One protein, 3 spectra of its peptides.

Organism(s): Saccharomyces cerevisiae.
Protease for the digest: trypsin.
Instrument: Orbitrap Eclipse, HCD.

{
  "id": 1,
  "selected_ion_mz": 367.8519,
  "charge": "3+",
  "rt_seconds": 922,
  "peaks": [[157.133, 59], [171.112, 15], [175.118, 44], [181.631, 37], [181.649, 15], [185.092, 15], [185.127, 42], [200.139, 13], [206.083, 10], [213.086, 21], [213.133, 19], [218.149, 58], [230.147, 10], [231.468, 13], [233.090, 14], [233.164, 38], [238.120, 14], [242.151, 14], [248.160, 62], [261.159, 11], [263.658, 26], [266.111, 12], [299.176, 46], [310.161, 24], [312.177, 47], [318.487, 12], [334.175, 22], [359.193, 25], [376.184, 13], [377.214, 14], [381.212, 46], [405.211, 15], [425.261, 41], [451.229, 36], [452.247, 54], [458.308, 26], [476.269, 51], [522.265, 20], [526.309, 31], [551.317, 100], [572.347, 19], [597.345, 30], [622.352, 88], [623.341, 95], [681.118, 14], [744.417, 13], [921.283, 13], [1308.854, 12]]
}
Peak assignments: {"175.118": "y1 +R", "312.177": "y2 +H", "425.261": "y3 +L", "213.133": "y3²⁺", "526.309": "y4 +T", "263.658": "y4²⁺", "597.345": "y5 +A", "299.176": "y5²⁺", "744.417": "y6 +F"}
Match: NNEFATLHR
Confidence: 0.99

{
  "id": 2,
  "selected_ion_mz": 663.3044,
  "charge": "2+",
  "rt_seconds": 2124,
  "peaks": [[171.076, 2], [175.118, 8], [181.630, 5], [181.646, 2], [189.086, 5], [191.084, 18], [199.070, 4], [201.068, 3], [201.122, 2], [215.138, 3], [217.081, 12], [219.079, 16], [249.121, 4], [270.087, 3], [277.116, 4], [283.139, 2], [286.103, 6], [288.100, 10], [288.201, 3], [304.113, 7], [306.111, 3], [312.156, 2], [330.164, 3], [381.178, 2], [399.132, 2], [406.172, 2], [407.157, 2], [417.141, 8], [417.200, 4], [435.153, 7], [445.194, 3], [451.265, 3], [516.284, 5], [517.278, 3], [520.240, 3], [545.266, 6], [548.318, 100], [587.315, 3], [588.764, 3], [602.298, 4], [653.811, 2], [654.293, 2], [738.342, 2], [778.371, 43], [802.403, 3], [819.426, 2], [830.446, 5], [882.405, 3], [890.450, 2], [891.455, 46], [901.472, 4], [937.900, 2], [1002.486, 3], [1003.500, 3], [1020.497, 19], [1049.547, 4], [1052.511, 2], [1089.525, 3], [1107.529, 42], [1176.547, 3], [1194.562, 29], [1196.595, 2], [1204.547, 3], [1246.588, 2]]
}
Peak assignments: {"175.118": "y1 +R", "288.201": "y2 +L", "451.265": "y3 +Y", "548.318": "y4 +P", "778.371": "y6 +DD", "891.455": "y7 +L", "1020.497": "y8 +E", "1107.529": "y9 +S", "1194.562": "y10 +S", "219.079": "b2 +MS", "306.111": "b3 +S", "435.153": "b4 +E", "381.178": "y6-NH3²⁺", "1002.486": "y8-H2O", "1089.525": "y9-H2O", "545.266": "y9-H2O²⁺", "1176.547": "y10-H2O", "201.068": "b2-H2O", "288.100": "b3-H2O", "417.141": "b4-H2O", "191.084": "a2", "407.157": "a4", "654.293": "parent-H2O²⁺", "189.086": "SE-CO internal", "199.070": "SE-H2O internal", "217.081": "SE internal", "286.103": "SSE-H2O internal", "304.113": "SSE internal", "312.156": "SEL-H2O internal", "330.164": "SEL internal", "417.200": "SSEL internal", "445.194": "SELD internal"}
Match: MSSELDDPYLR
Confidence: 0.99

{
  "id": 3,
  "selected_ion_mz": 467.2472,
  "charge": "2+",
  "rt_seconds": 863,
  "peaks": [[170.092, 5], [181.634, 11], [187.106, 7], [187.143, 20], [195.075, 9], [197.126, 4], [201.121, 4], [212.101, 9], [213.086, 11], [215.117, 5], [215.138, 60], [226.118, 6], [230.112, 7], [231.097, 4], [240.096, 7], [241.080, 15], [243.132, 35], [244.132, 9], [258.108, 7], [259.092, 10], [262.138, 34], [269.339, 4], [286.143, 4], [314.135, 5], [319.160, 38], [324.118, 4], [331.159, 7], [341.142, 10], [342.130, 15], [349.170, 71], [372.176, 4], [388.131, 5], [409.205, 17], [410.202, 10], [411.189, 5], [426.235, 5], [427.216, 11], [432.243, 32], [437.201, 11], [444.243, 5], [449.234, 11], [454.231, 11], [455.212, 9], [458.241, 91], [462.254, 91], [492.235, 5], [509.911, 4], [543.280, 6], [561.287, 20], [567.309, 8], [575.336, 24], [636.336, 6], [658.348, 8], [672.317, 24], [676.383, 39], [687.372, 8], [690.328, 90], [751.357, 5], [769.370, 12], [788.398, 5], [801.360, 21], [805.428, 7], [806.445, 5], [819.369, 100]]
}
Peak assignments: {"262.138": "y2 +DK", "349.170": "y3 +S", "462.254": "y4 +L", "575.336": "y5 +I", "676.383": "y6 +T", "805.428": "y7 +E", "258.108": "b2 +QE", "444.243": "y4-H2O", "788.398": "y7-NH3", "240.096": "b2-H2O", "241.080": "b2-NH3", "341.142": "b3-H2O", "342.130": "b3-NH3", "454.231": "b4-H2O", "455.212": "b4-NH3", "567.309": "b5-H2O", "769.370": "b7-H2O", "230.112": "a2", "331.159": "a3", "458.241": "parent-H2O²⁺", "187.143": "TI-CO internal", "197.126": "TI-H2O internal", "201.121": "LS internal", "213.086": "ET-H2O internal", "215.138": "TI internal", "231.097": "ET internal"}
Match: QETILSDK
Confidence: 0.99

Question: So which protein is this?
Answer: SEH-associated protein 4 (SEA4, P38164).

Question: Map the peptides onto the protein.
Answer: NNEFATLHR (314-322), QETILSDK (591-598), MSSELDDPYLR (719-729).

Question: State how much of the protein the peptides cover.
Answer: 28 of the 1038 residues, or 3%.